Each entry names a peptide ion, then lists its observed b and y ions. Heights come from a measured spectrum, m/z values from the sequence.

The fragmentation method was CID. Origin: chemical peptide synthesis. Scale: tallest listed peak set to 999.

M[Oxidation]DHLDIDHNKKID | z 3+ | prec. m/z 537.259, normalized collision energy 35
[
247.129 <90> (y2)
252.163 <20> (y4++)
257.110 <20> (b4++)
263.070 <60> (b2)
309.184 <20> (y5++)
371.165 <30> (b6++)
375.224 <70> (y3)
377.714 <999> (y6++)
400.129 <80> (b3)
428.679 <40> (b7++)
435.227 <60> (y7++)
491.769 <779> (y8++)
497.208 <110> (b8++)
503.319 <90> (y4)
513.213 <80> (b4)
549.283 <60> (y9++)
554.230 <70> (b9++)
605.825 <250> (y10++)
617.362 <190> (y5)
618.277 <200> (b10++)
628.240 <789> (b5)
674.354 <430> (y11++)
682.325 <270> (b11++)
731.868 <140> (y12++)
738.867 <40> (b12++)
741.324 <50> (b6)
754.421 <40> (y6)
856.351 <320> (b7)
]

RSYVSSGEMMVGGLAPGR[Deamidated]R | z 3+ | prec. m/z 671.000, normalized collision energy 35
[
442.259 <20> (y9++)
486.278 <659> (y4)
499.224 <10> (b9++)
506.272 <20> (b4)
557.315 <240> (y5)
564.744 <40> (b10++)
593.304 <10> (b5)
614.278 <100> (b11++)
642.789 <110> (b12++)
709.848 <30> (y14++)
727.421 <250> (y7)
763.361 <999> (b15++)
784.442 <140> (y8)
883.511 <30> (y9)
884.429 <10> (y17++)
918.940 <50> (b18++)
997.441 <20> (b9)
1128.481 <30> (b10)
]

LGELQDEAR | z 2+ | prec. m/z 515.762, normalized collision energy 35
[
171.113 <150> (b2)
175.119 <60> (y1)
246.156 <250> (y2)
300.155 <490> (b3)
309.646 <30> (y5++)
366.188 <60> (y6++)
375.199 <200> (y3)
413.239 <290> (b4)
430.709 <80> (y7++)
459.220 <50> (y8++)
490.226 <759> (y4)
541.298 <130> (b5)
618.284 <999> (y5)
656.325 <90> (b6)
731.368 <649> (y6)
785.368 <80> (b7)
856.405 <40> (b8)
860.411 <190> (y7)
917.432 <290> (y8)
]

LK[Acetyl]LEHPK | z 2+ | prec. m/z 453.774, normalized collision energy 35
[
147.113 <50> (y1)
244.166 <240> (y2)
284.197 <390> (b2)
312.179 <20> (y5++)
332.195 <30> (b5++)
381.224 <130> (y3)
397.281 <340> (b3)
510.267 <150> (y4)
526.324 <60> (b4)
623.351 <999> (y5)
663.382 <300> (b5)
760.435 <50> (b6)
793.457 <80> (y6)
]

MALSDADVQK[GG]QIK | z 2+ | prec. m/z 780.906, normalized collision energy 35
[
260.197 <50> (y2)
316.169 <190> (b3)
388.255 <150> (y3)
403.201 <70> (b4)
486.777 <20> (y7++)
518.228 <130> (b5)
522.296 <50> (y8++)
579.809 <90> (y9++)
587.282 <10> (b10++)
589.265 <110> (b6)
623.325 <320> (y10++)
630.393 <529> (y4)
651.311 <60> (b11++)
679.867 <999> (y11++)
704.292 <210> (b7)
707.853 <40> (b12++)
715.386 <280> (y12++)
758.452 <789> (y5)
803.360 <150> (b8)
857.520 <480> (y6)
931.419 <140> (b9)
972.547 <599> (y7)
1043.584 <500> (y8)
1158.611 <360> (y9)
1173.557 <170> (b10)
1245.643 <410> (y10)
1301.615 <100> (b11)
1358.727 <50> (y11)
1414.699 <210> (b12)
1429.765 <10> (y12)
]

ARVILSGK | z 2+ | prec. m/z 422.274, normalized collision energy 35
[
147.113 <309> (y1)
202.629 <18> (y4++)
204.134 <236> (y2)
228.146 <145> (b2)
291.166 <400> (y3)
308.705 <73> (y6++)
320.711 <36> (b6++)
327.214 <109> (b3)
349.221 <73> (b7++)
386.756 <127> (y7++)
404.250 <999> (y4)
440.298 <291> (b4)
517.334 <109> (y5)
553.382 <708> (b5)
616.403 <418> (y6)
640.414 <563> (b6)
697.436 <944> (b7)
]